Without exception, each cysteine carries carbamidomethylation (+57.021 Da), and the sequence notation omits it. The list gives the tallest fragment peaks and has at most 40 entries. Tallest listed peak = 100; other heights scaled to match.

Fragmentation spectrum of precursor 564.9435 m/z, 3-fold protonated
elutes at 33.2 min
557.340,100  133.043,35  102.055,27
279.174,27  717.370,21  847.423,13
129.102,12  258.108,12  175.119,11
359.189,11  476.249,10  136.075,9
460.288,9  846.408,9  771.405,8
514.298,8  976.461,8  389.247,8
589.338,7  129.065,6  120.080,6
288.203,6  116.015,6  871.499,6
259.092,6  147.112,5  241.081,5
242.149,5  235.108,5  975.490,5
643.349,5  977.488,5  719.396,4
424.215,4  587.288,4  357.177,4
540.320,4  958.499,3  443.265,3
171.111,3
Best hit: [+42.0106]-AKAYLEEECPATLR
Assignment confidence: 99%
Alternative assignments: none
Modified residues: acetylation on the N-terminus
Elemental formula: C73H117N19O25S
Error: -6.0 ppm
Intensity explained: 76%
Backbone bonds with an ion: 10 of 13
From protein: Zinc-alpha-2-glycoprotein (AZGP1, P25311)
Location: 178-191
Marked peaks: 102.055 (imm. E); 133.043 (imm. C(cam)); 136.075 (imm. Y); 175.119 (y1); 235.108 (internal-AY); 241.081 (internal-EE-H2O); 242.149 (b2); 259.092 (internal-EE); 279.174 (y5++); 288.203 (y2); 359.189 (y6++); 389.247 (y3); 424.215 (b7++); 443.265 (y4-NH3); 460.288 (y4); 476.249 (b4); 557.340 (y5); 589.338 (b5); 717.370 (y6); 846.408 (y7); 847.423 (b7); 976.461 (b8)

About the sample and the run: The sample was sourced from Homo sapiens. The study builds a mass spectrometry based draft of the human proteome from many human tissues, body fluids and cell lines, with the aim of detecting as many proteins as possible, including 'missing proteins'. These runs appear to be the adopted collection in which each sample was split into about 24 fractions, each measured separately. The sample was digested using trypsin. Precursor fragmentation: HCD.